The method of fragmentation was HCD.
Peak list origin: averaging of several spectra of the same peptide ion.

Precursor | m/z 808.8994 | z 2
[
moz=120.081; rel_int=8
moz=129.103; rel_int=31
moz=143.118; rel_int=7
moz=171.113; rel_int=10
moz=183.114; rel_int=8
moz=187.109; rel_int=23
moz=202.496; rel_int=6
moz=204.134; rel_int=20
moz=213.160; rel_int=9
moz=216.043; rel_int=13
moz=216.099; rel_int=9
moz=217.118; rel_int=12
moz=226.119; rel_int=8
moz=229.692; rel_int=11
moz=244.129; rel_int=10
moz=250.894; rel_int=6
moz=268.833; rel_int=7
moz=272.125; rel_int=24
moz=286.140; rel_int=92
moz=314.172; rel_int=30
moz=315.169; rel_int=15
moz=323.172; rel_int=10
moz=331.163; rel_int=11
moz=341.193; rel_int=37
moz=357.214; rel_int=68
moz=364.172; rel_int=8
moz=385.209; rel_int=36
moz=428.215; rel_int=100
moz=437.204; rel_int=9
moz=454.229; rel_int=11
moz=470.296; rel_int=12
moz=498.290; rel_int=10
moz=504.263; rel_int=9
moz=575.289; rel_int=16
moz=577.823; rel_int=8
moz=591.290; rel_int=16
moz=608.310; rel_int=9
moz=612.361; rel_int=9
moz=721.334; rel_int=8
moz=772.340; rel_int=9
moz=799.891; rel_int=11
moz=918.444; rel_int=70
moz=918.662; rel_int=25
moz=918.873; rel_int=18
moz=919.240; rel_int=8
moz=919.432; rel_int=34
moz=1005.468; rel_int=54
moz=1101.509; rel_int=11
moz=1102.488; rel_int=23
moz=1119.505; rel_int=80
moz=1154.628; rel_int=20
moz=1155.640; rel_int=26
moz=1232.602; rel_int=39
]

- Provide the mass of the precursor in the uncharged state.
  Evaluating 2 × (m/z − 1.00728) gives 1615.784 Da.

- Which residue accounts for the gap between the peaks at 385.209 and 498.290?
  For a gap of 113.081, the match is leucine or isoleucine (L/I), with residue mass 113.084.

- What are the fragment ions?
  129.103 -> y1-H2O, 143.118 -> a2, 171.113 -> b2, 187.109 -> y2-NH3, 204.134 -> y2, 213.160 -> int(VL), 272.125 -> int(GDV), 286.140 -> b3, 315.169 -> int(LNS), 341.193 -> y3, 357.214 -> a4, 385.209 -> b4, 470.296 -> a5, 498.290 -> b5, 504.263 -> y4, 591.290 -> y5, 799.891 -> prec-H2O(2+), 918.444 -> y8, 1005.468 -> y9, 1101.509 -> y10-H2O, 1102.488 -> y10-NH3, 1119.505 -> y10, 1232.602 -> y11

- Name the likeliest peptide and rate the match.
  LGDVLNSPTESYHGK
Conf.: firm, 99%
Also possible: -

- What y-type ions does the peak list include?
  y2, y3, y4, y5, y8, y9, y10 and y11.

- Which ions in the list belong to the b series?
  b2, b3, b4 and b5.